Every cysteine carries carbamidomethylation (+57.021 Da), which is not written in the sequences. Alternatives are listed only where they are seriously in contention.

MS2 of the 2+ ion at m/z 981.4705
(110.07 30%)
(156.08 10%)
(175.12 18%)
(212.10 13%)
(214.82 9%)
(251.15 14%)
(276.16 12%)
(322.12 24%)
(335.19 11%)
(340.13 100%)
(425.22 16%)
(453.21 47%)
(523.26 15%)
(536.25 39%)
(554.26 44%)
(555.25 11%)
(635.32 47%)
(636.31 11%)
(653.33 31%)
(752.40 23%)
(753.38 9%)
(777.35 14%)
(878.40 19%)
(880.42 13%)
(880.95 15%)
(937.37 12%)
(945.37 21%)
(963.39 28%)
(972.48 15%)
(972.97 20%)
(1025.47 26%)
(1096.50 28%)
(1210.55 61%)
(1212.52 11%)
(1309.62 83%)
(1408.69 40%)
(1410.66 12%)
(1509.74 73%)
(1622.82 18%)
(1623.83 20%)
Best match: SDHLTVVNAFTGWEETR, probability 99%
PTMs: none
Matched intensity: 81%
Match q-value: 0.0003
Protein match: ATP-dependent DNA/RNA helicase DHX36 (DHX36, A0A1D5PHB6)
Position in protein: 733-749
Protein's organism: Gallus gallus
Observed mass: 1960.926 Da
Residues the ladder does not order: S1-H3, G12-E15
Peak labels:
immonium H	110.07
y1	175.12
HL internal	251.15
y2	276.16
b3-H2O	322.12
b3	340.13
a4	425.22
b4	453.21
b5-H2O	536.25
b5	554.26
b6-H2O	635.32
b6	653.33
b7	752.40
y6	777.35
y7	878.40
precursor-H2O++	972.48
precursor-NH3++	972.97
y8	1025.47
y9	1096.50
y10	1210.55
y11	1309.62
y12	1408.69
y13	1509.74
y14	1622.82
y14 M+1	1623.83

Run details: The sample: organism: Gallus gallus; fraction: high-pH fraction 7. Digestion enzyme: trypsin. Peptides were fragmented with HCD and the spectra were recorded on Q Exactive.